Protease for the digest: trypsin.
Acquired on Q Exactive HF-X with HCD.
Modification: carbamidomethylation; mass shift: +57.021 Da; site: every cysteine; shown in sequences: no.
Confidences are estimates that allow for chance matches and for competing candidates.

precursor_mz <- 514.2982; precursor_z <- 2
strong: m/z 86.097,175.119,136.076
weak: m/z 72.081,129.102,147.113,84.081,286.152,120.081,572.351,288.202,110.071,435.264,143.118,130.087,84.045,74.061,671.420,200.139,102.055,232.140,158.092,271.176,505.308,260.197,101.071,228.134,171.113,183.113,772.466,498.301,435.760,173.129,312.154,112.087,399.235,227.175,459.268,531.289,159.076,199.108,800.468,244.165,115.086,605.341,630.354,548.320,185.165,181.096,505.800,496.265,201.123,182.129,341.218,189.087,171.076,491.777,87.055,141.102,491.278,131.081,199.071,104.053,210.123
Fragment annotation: 175.119 y1; 288.202 y2; 531.289 y5; 630.354 y6; 800.468 y8; 228.134 b2; 158.092 y1-NH3; 210.123 b2-H2O; 101.071 a1; 200.139 a2; 271.176 a3; 72.081 V immonium; 84.045 E-H2O immonium; 86.097 L/I immonium; 102.055 E immonium; 112.087 R-NH3 immonium
Candidates:
1. QVAVVGEGLR (moderate, 75%)